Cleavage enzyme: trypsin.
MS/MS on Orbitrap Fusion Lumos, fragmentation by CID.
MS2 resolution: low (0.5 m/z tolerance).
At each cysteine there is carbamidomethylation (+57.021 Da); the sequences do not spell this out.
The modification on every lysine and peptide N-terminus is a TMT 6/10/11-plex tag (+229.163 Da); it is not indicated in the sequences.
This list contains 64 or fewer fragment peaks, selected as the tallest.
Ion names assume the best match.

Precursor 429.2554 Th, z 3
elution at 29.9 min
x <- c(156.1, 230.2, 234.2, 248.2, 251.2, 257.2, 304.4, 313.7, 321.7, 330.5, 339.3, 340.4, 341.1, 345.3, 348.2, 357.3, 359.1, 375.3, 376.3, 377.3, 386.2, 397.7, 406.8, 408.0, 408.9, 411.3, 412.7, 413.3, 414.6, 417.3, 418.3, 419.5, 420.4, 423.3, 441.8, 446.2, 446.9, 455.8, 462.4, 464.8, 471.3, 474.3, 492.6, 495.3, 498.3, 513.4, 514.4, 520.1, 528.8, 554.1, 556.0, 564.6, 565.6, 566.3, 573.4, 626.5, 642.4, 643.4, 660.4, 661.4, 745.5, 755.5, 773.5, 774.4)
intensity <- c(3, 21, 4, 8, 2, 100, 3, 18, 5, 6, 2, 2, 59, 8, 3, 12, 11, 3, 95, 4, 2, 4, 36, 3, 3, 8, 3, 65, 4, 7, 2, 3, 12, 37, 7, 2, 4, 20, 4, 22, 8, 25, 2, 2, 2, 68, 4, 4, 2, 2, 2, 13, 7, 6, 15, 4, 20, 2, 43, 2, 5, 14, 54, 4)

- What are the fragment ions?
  {"y1": 376.3, "y2": 513.4, "y2(2+)": 257.2, "y3": 626.5, "y3(2+)": 313.7, "y4(2+)": 357.3, "y5(2+)": 406.8, "y6(2+)": 471.3, "b1": 345.3, "b2": 474.3, "b3": 573.4, "b4": 660.4, "b5": 773.5, "b6(2+)": 455.8, "b4-H2O": 642.4, "b5-H2O": 755.5, "p-H2O(3+)": 423.3, "y1 iso1": 377.3, "y2 iso1": 514.4, "b4-H2O iso1": 643.4, "b4 iso1": 661.4, "b5 iso1": 774.4}

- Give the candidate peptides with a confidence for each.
  DEVSLHK
Confidence in the match: 0.99
Other candidates: none found

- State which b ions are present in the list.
  b1, b2, b3, b4, b5 and b6.